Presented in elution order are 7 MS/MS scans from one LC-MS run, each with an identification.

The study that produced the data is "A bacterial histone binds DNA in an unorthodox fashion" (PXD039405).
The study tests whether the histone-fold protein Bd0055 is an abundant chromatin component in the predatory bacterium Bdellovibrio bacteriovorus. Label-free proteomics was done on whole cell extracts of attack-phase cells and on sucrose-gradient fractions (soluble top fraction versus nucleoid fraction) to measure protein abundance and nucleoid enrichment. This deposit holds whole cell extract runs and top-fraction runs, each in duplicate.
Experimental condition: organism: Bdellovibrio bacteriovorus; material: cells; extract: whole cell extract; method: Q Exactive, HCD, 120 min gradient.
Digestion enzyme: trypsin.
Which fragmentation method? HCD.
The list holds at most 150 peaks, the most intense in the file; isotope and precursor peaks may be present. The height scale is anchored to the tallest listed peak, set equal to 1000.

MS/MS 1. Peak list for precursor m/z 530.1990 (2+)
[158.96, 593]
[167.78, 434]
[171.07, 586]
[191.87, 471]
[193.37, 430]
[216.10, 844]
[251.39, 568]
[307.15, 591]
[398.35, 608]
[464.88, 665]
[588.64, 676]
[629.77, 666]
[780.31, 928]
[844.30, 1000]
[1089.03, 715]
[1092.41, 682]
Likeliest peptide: TNAGM[Oxidation]M[Oxidation]DC[Carbamidomethyl]K
Confidence in the match: 90%
Calculated monoisotopic mass: 1058.3831 Da; Cleavages seen: 2 of 8; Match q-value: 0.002
Assignments:
307.15 → y2
844.30 → y7
216.10 → b2
780.31 → y7-CH4SO

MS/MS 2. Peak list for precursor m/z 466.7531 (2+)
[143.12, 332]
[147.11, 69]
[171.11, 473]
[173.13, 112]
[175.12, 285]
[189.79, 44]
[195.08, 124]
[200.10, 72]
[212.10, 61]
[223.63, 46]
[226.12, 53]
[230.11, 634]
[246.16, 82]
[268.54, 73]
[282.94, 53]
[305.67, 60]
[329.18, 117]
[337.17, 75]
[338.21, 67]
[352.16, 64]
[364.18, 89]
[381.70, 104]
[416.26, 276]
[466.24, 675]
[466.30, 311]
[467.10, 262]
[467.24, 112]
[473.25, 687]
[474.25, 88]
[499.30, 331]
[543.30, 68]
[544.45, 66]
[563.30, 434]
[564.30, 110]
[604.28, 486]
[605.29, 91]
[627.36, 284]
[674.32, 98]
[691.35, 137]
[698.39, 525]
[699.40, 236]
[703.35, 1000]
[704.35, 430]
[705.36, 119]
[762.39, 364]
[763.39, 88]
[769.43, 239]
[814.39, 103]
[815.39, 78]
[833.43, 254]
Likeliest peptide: VAAQM[Oxidation]GLAR
Confidence in the match: 99%
Calculated monoisotopic mass: 931.4909 Da; Cleavages seen: 7 of 8; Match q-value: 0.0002
Assignments:
175.12 → y1
246.16 → y2
416.26 → y4
563.30 → y5
691.35 → y6
762.39 → y7
381.70 → y7^2+
833.43 → y8
171.11 → b2
499.30 → y5-CH4SO
627.36 → y6-CH4SO
698.39 → y7-CH4SO
769.43 → y8-CH4SO
143.12 → a2
564.30 → y5 isotope
699.40 → y7-CH4SO isotope
763.39 → y7 isotope

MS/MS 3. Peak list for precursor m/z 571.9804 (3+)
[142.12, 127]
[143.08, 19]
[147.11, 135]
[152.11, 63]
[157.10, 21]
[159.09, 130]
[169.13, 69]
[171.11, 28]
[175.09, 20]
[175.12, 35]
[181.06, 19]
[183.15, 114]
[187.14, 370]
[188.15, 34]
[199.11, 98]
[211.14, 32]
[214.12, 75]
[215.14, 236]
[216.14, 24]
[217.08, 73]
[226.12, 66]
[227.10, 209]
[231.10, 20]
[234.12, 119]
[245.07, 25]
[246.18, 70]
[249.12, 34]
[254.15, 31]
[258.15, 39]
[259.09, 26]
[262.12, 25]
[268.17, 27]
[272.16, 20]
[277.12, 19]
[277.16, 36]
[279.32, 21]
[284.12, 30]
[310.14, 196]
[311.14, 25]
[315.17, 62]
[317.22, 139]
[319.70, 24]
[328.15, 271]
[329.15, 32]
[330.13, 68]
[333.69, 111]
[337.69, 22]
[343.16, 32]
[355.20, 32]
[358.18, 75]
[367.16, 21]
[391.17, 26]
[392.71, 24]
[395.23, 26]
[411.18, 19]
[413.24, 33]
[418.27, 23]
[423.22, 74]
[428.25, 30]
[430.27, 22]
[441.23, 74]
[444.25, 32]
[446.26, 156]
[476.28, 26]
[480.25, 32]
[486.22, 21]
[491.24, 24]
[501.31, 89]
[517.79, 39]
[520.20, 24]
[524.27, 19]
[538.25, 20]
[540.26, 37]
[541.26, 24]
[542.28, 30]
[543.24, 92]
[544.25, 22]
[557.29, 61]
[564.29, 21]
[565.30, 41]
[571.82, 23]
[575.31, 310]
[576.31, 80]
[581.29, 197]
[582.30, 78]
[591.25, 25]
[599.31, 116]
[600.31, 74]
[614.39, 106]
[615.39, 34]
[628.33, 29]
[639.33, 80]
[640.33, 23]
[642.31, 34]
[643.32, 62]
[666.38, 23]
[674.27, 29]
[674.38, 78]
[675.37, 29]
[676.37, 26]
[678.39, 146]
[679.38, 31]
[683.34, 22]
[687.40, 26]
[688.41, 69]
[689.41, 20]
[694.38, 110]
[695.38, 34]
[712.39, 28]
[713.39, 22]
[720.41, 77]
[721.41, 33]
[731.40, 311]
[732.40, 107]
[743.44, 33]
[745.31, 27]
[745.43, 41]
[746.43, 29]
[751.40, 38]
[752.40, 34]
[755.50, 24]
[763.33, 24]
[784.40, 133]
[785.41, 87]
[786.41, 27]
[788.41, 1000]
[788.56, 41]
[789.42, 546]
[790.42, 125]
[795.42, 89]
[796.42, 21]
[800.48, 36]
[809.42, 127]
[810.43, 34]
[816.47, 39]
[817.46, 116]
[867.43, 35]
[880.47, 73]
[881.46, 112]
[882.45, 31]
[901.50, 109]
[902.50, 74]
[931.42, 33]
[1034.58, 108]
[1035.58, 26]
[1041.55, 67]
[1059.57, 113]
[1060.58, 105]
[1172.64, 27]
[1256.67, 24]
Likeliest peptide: LTPETIGTLGGVEEAVK
Confidence in the match: 99%
Calculated monoisotopic mass: 1712.9196 Da; Cleavages seen: 14 of 16; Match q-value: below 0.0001
Assignments:
147.11 → y1
246.18 → y2
317.22 → y3
446.26 → y4
575.31 → y5
674.38 → y6
337.69 → y6^2+
731.40 → y7
788.41 → y8
901.50 → y9
1059.57 → y11
215.14 → b2
441.23 → b4
542.28 → b5
712.39 → b7
428.25 → y4-H2O
557.29 → y5-H2O
1041.55 → y11-H2O
1256.67 → y13-NH3
423.22 → b4-H2O
524.27 → b5-H2O
694.38 → b7-H2O
795.42 → b8-H2O
187.14 → a2
413.24 → a4
157.10 → internal GV
171.11 → internal IG
199.11 → internal TP
214.12 → internal GGV
227.10 → internal PE
231.10 → internal ET
254.15 → internal TIG-H2O
259.09 → internal EE
272.16 → internal TIG
310.14 → internal TPE-H2O
328.15 → internal TPE
330.13 → internal EEA
343.16 → internal GGVE
599.31 → internal PETIGT
188.15 → a2 isotope
216.14 → b2 isotope
311.14 → internal TPE-H2O isotope
329.15 → internal TPE isotope
576.31 → y5 isotope
600.31 → internal PETIGT isotope
675.37 → y6 isotope
695.38 → b7-H2O isotope
713.39 → b7 isotope
732.40 → y7 isotope
789.42 → y8 isotope
790.42 → y8 2nd isotope
796.42 → b8-H2O isotope
1060.58 → y11 isotope
Looks chimeric with: FEDQATAAAMLM[Oxidation]TGIK (3+, m/z 571.94): b2 277.12, y4 418.27, b4 520.20, y5 565.30, y6 678.39, b7 763.33, y8 880.47

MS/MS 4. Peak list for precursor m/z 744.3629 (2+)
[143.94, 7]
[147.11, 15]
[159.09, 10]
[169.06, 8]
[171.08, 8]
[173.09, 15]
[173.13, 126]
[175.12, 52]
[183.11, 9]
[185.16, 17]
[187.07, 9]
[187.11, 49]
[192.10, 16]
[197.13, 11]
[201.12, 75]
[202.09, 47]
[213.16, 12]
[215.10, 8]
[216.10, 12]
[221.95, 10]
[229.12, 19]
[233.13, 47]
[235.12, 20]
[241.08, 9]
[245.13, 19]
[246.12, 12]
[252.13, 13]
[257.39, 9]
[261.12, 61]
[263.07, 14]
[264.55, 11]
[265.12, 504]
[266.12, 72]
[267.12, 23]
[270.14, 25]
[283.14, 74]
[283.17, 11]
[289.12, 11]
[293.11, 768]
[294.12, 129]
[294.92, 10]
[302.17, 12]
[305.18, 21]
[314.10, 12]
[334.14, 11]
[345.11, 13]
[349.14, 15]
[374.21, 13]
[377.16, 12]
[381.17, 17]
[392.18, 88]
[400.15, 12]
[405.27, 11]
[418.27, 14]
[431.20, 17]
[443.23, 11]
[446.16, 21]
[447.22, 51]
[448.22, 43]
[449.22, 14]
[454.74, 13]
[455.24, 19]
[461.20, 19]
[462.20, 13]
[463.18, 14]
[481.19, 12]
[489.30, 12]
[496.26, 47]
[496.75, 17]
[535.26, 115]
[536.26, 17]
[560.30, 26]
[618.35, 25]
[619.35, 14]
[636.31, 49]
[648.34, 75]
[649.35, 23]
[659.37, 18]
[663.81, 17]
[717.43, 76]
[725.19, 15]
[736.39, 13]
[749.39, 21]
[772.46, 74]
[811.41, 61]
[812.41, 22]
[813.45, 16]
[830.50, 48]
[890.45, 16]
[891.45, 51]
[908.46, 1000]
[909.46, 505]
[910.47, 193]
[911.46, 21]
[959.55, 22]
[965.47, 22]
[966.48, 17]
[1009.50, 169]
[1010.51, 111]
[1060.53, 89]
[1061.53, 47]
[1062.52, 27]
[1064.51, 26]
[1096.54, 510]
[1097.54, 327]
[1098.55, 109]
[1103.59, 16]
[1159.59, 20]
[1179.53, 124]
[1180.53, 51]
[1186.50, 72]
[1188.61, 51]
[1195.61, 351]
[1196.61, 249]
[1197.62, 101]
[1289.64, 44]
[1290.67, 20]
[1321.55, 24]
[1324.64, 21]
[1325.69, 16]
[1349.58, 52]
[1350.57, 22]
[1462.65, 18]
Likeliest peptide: YEVSTPYLSWSR
Confidence in the match: 99%
Calculated monoisotopic mass: 1486.7092 Da; Cleavages seen: 9 of 11; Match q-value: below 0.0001
Assignments:
175.12 → y1
535.26 → y4
648.34 → y5
811.41 → y6
908.46 → y7
454.74 → y7^2+
1009.50 → y8
1096.54 → y9
1195.61 → y10
1324.64 → y11
293.11 → b2
392.18 → b3
245.13 → y2-NH3
431.20 → y3-NH3
890.45 → y7-H2O
496.26 → y8-H2O^2+
461.20 → b4-H2O
265.12 → a2
173.13 → internal LS-CO
183.11 → internal LS-H2O
187.11 → internal VS
201.12 → internal LS
229.12 → internal EV
233.13 → internal PY-CO
261.12 → internal PY
374.21 → internal PYL
159.09 → immonium W
266.12 → a2 isotope
294.12 → b2 isotope
496.75 → y8-H2O^2+ isotope
536.26 → y4 isotope
649.35 → y5 isotope
812.41 → y6 isotope
909.46 → y7 isotope
910.47 → y7 2nd isotope
1010.51 → y8 isotope
1097.54 → y9 isotope
1098.55 → y9 2nd isotope
1196.61 → y10 isotope
1197.62 → y10 2nd isotope

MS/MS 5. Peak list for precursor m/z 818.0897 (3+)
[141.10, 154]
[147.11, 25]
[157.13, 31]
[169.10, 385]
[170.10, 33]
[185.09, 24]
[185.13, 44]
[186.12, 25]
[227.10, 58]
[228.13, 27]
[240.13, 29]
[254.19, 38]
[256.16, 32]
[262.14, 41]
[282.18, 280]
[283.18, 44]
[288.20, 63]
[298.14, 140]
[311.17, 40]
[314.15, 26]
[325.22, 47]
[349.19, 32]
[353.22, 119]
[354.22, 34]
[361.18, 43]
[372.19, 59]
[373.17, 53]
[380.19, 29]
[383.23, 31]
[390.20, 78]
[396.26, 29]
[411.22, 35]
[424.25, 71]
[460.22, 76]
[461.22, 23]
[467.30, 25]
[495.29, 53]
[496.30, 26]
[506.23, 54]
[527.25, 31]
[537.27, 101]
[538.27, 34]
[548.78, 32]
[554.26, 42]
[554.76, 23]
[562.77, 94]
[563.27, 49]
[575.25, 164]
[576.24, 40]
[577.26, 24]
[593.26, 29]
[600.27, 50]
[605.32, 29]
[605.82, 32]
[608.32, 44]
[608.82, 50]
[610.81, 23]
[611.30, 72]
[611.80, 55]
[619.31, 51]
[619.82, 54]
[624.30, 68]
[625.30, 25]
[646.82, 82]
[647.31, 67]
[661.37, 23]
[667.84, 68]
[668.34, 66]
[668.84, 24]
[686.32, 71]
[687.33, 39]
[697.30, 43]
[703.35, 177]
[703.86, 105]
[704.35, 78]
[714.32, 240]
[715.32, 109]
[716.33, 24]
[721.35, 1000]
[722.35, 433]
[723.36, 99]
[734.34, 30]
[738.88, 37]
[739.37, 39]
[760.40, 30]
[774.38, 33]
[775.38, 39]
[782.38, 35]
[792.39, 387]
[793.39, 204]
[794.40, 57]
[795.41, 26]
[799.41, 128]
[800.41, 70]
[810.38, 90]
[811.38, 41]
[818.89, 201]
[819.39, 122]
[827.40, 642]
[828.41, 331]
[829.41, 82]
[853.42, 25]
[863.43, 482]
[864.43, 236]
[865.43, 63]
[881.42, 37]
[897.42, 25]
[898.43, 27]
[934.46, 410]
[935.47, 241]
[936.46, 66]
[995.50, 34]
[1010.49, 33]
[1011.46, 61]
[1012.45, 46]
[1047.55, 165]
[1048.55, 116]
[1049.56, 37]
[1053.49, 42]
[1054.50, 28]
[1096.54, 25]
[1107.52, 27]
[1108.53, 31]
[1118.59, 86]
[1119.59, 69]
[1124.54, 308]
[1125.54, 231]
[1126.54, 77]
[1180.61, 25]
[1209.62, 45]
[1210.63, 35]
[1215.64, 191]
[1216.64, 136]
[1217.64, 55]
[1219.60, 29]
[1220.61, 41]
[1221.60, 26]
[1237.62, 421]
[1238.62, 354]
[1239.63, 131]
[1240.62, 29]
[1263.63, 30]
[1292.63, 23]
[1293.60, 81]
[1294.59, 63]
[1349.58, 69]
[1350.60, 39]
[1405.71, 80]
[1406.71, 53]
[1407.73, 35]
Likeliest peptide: LNGYEHIPEALPALAAAPSFQDK
Confidence in the match: 99%
Calculated monoisotopic mass: 2451.2434 Da; Cleavages seen: 18 of 22; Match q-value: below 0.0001
Assignments:
147.11 → y1
262.14 → y2
390.20 → y3
537.27 → y4
624.30 → y5
721.35 → y6
361.18 → y6^2+
792.39 → y7
863.43 → y8
934.46 → y9
1047.55 → y10
1118.59 → y11
1215.64 → y12
608.32 → y12^2+
228.13 → b2
577.26 → b5
714.32 → b6
827.40 → b7
1053.49 → b9
527.25 → b9^2+
1124.54 → b10
562.77 → b10^2+
1237.62 → b11
619.31 → b11^2+
667.84 → b12^2+
1405.71 → b13
703.35 → b13^2+
372.19 → y3-H2O
373.17 → y3-NH3
774.38 → y7-H2O
697.30 → b6-NH3
810.38 → b7-NH3
1107.52 → b10-NH3
554.26 → b10-NH3^2+
1219.60 → b11-H2O
686.32 → a6
799.41 → a7
1096.54 → a10
141.10 → internal PA-CO
157.13 → internal AL-CO
169.10 → internal PA
185.09 → internal PS
185.13 → internal AL
227.10 → internal PE
240.13 → internal AAP
256.16 → internal ALA
282.18 → internal ALP
298.14 → internal PEA
311.17 → internal AAAP
353.22 → internal ALPA
380.19 → internal EHI
411.22 → internal IPEA
424.25 → internal PALAA
460.22 → internal PSFQ
495.29 → internal PALAAA
575.25 → internal PSFQD
170.10 → internal PA isotope
283.18 → internal ALP isotope
354.22 → internal ALPA isotope
461.22 → internal PSFQ isotope
496.30 → internal PALAAA isotope
538.27 → y4 isotope
554.76 → b10-NH3^2+ isotope
563.27 → b10^2+ isotope
608.82 → y12^2+ isotope
619.82 → b11^2+ isotope
625.30 → y5 isotope
668.34 → b12^2+ isotope
668.84 → b12^2+ 2nd isotope
687.33 → a6 isotope
703.86 → b13^2+ isotope
715.32 → b6 isotope
716.33 → b6 2nd isotope
722.35 → y6 isotope
723.36 → y6 2nd isotope
793.39 → y7 isotope
794.40 → y7 2nd isotope
795.41 → y7 3rd isotope
800.41 → a7 isotope
811.38 → b7-NH3 isotope
828.41 → b7 isotope
829.41 → b7 2nd isotope
864.43 → y8 isotope
865.43 → y8 2nd isotope
935.47 → y9 isotope
936.46 → y9 2nd isotope
1048.55 → y10 isotope
1049.56 → y10 2nd isotope
1119.59 → y11 isotope
1125.54 → b10 isotope
1126.54 → b10 2nd isotope
1216.64 → y12 isotope
1217.64 → y12 2nd isotope
1220.61 → b11-H2O isotope
1221.60 → b11-H2O 2nd isotope
1238.62 → b11 isotope
1239.63 → b11 2nd isotope
1406.71 → b13 isotope

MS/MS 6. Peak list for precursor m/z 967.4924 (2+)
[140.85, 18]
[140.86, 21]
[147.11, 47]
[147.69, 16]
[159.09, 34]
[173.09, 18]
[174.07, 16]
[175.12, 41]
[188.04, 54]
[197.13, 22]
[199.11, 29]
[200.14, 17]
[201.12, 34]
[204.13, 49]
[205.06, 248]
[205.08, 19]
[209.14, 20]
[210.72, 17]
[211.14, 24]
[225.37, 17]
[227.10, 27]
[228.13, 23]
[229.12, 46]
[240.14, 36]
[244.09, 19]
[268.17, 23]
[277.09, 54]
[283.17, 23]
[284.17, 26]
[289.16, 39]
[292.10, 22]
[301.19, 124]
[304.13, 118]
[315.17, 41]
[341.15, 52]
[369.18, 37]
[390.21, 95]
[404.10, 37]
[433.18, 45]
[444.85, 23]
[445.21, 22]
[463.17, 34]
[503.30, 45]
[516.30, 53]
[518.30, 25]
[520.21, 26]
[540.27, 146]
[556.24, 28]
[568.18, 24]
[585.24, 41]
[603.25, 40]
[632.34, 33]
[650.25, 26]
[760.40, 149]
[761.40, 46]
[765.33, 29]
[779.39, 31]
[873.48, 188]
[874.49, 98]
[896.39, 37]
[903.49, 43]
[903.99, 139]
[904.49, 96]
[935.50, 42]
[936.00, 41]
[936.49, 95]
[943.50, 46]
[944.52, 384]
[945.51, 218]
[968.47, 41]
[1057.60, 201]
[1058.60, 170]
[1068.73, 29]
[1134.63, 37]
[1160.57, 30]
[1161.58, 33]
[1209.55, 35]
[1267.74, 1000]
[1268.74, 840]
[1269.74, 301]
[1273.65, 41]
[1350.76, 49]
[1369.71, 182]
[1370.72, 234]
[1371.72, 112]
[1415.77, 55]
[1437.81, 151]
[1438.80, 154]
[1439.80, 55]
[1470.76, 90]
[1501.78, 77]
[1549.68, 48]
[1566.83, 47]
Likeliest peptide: GM[Oxidation]VESM[Oxidation]PLLALQELTGGR
Confidence in the match: 99%
Calculated monoisotopic mass: 1932.9649 Da; Cleavages seen: 14 of 17; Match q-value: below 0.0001
Assignments:
175.12 → y1
289.16 → y3
390.21 → y4
503.30 → y5
632.34 → y6
760.40 → y7
873.48 → y8
944.52 → y9
1057.60 → y10
1267.74 → y12
205.06 → b2
304.13 → b3
433.18 → b4
520.21 → b5
1437.81 → y14-CH4SO
240.14 → b3-CH4SO
369.18 → b4-CH4SO
603.25 → b6-CH4SO
201.12 → internal VE-CO
211.14 → internal PL
229.12 → internal VE
445.21 → internal SM[Oxidation]PL
761.40 → y7 isotope
874.49 → y8 isotope
945.51 → y9 isotope
1058.60 → y10 isotope
1268.74 → y12 isotope
1269.74 → y12 2nd isotope
1438.80 → y14-CH4SO isotope
1439.80 → y14-CH4SO 2nd isotope

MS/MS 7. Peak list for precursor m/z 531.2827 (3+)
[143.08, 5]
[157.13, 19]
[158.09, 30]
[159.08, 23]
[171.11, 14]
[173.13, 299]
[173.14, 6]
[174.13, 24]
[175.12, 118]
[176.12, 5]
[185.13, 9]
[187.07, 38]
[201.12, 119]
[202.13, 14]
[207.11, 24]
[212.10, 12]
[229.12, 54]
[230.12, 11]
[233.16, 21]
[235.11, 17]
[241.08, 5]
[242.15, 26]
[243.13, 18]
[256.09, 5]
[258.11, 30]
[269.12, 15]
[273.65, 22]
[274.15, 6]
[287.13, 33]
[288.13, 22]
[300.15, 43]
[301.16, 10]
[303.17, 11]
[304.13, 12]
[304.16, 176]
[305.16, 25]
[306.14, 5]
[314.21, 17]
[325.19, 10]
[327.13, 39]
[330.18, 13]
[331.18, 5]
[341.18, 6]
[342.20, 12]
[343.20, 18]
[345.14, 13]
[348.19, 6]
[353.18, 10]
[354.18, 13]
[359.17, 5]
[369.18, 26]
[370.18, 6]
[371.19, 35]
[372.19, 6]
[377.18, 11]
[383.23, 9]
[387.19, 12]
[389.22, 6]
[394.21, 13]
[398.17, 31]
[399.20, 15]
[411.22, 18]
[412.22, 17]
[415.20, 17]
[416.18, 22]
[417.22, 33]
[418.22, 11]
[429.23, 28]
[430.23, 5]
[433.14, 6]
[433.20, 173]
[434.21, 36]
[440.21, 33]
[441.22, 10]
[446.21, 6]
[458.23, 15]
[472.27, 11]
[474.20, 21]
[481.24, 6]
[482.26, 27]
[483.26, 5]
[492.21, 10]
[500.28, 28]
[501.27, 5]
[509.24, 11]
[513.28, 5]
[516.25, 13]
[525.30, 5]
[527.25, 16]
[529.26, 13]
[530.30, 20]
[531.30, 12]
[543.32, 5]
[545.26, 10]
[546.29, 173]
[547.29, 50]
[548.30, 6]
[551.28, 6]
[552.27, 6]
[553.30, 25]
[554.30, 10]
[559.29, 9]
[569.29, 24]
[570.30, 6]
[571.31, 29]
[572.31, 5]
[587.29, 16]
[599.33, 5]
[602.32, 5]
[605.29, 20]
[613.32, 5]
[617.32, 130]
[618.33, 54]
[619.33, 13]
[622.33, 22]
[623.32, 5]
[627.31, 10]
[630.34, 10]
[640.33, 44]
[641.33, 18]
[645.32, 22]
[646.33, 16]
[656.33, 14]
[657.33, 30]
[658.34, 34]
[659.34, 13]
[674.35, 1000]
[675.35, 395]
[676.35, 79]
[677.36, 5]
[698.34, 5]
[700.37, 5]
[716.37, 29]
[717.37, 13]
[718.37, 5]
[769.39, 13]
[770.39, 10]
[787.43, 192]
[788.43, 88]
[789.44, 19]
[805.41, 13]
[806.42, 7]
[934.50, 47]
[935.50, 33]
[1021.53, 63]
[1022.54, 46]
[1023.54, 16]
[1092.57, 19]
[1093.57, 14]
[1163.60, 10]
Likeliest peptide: SLLDAASFIGAIEER
Confidence in the match: 99%
Calculated monoisotopic mass: 1590.8253 Da; Cleavages seen: 13 of 14; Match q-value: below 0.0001
Assignments:
175.12 → y1
304.16 → y2
433.20 → y3
546.29 → y4
273.65 → y4^2+
617.32 → y5
674.35 → y6
787.43 → y7
934.50 → y8
1021.53 → y9
1092.57 → y10
1163.60 → y11
201.12 → b2
314.21 → b3
429.23 → b4
571.31 → b6
658.34 → b7
805.41 → b8
158.09 → y1-NH3
287.13 → y2-NH3
415.20 → y3-H2O
416.18 → y3-NH3
529.26 → y4-NH3
657.33 → y6-NH3
411.22 → b4-H2O
482.26 → b5-H2O
553.30 → b6-H2O
640.33 → b7-H2O
173.13 → a2
543.32 → a6
630.34 → a7
143.08 → internal AA
157.13 → internal AI-CO
159.08 → internal AS
171.11 → internal IG
185.13 → internal AI
187.07 → internal DA
207.11 → internal SF-CO
212.10 → internal AAS-H2O
229.12 → internal LD
230.12 → internal AAS
235.11 → internal SF
242.15 → internal IGA
243.13 → internal IE
258.11 → internal DAA
288.13 → internal ASF-H2O
300.15 → internal LDA
306.14 → internal ASF
330.18 → internal SFI-H2O
342.20 → internal LLD
345.14 → internal DAAS
348.19 → internal SFI
371.19 → internal LDAA
377.18 → internal AASF
389.22 → internal FIGA
174.13 → a2 isotope
176.12 → y1 isotope
202.13 → b2 isotope
274.15 → y4^2+ isotope
301.16 → internal LDA isotope
305.16 → y2 isotope
434.21 → y3 isotope
547.29 → y4 isotope
548.30 → y4 2nd isotope
554.30 → b6-H2O isotope
572.31 → b6 isotope
618.33 → y5 isotope
619.33 → y5 2nd isotope
641.33 → b7-H2O isotope
659.34 → b7 isotope
675.35 → y6 isotope
676.35 → y6 2nd isotope
677.36 → y6 3rd isotope
788.43 → y7 isotope
789.44 → y7 2nd isotope
806.42 → b8 isotope
935.50 → y8 isotope
1022.54 → y9 isotope
1023.54 → y9 2nd isotope
1093.57 → y10 isotope